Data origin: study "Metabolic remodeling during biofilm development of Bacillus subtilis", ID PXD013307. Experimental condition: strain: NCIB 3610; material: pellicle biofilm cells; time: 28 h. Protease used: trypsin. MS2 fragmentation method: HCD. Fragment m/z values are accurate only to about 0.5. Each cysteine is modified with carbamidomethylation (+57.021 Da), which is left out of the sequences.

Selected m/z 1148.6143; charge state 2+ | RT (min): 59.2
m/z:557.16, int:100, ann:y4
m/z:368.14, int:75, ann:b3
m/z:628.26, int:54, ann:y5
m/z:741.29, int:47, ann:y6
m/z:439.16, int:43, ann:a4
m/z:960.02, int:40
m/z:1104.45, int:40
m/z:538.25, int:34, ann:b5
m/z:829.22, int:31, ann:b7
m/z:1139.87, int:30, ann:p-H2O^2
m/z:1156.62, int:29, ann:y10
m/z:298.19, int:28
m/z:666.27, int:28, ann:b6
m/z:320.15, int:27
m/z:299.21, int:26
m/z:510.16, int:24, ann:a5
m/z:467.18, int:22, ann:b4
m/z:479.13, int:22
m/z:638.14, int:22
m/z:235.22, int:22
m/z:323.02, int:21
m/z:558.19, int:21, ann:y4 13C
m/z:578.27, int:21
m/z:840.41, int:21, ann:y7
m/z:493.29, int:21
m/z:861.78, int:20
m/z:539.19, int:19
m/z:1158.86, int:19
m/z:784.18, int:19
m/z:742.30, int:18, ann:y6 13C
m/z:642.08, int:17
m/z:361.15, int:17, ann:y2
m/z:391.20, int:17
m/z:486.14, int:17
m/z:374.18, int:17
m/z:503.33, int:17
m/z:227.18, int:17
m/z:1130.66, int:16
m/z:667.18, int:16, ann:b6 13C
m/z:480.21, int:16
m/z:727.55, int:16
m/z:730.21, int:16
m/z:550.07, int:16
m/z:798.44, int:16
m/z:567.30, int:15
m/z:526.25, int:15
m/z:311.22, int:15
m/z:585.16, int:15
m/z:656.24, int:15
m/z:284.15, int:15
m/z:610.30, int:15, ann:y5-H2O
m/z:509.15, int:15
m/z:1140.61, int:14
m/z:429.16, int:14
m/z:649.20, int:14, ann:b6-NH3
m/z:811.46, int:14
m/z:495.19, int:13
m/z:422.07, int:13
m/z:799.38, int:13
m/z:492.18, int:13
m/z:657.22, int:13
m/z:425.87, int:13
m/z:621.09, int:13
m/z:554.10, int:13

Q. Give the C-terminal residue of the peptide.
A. That is arginine (R).

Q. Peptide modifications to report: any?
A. No, none to report.

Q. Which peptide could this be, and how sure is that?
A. FGYVAQYPLTSTQVLAPVWR, probability 99%

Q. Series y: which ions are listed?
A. y2, y4, y5, y6, y7 and y10.

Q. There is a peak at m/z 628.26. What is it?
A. You are looking at y5 at m/z 628.26, which corresponds to the last 5 residues (APVWR), charge 1+.

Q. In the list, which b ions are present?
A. b3, b4, b5, b6 and b7.